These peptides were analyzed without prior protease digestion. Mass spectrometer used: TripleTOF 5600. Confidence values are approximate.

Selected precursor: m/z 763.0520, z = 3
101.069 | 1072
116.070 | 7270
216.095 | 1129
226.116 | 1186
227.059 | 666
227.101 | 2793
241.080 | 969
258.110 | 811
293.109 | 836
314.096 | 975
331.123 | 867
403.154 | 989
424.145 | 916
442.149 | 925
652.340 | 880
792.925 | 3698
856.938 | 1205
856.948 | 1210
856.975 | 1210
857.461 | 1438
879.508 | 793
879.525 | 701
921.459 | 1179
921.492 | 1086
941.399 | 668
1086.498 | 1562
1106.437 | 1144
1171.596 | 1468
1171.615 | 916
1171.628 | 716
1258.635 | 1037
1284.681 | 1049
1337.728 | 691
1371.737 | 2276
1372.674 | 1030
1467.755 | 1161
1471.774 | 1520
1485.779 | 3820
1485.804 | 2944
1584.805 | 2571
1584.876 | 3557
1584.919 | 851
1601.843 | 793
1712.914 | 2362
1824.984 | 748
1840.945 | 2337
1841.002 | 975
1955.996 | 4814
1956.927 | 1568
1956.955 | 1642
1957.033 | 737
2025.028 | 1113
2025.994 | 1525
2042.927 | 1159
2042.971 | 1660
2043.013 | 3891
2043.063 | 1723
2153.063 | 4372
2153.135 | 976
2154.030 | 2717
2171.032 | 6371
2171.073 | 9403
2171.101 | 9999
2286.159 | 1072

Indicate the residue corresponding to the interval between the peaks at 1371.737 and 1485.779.
A difference of 114.042 is observed; it matches asparagine (N), residue mass 114.043.

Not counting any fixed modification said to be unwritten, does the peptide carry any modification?
No, none to report.

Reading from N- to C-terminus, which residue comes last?
Proline, P.

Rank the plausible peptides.
LPGNNRKVYELSNVQEDSQP
P(correct): 0.99

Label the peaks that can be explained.
| m/z | ion |
|---|---|
| 116.070 | y(1) |
| 1485.779 | b(13) |
| 792.925 | b(14)^2+ |
| 1584.876 | b(14) |
| 227.101 | y(2)-NH3 |
| 2154.030 | b(19)-H2O |
| 1712.914 | b(15) |
| 1371.737 | b(12) |
| 1956.955 | b(17) |
| 1086.498 | b(19)^2+ |
| 2025.994 | b(18)-H2O |
| 857.461 | b(15)^2+ isotope |
| 856.948 | b(15)^2+ |
| 226.116 | y(2)-H2O |
| 1467.755 | b(13)-H2O |
| 921.492 | b(16)^2+ |
| 101.069 | imm. Q |
| 1284.681 | b(11) |
| 652.340 | b(6) |
| 331.123 | internal DSQ |
| 879.508 | b(8) |
| 1824.984 | b(16)-NH3 |
| 1171.628 | b(10) |

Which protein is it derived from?
Intercellular adhesion molecule 1 (ICAM1, P05362), residues 71 to 90.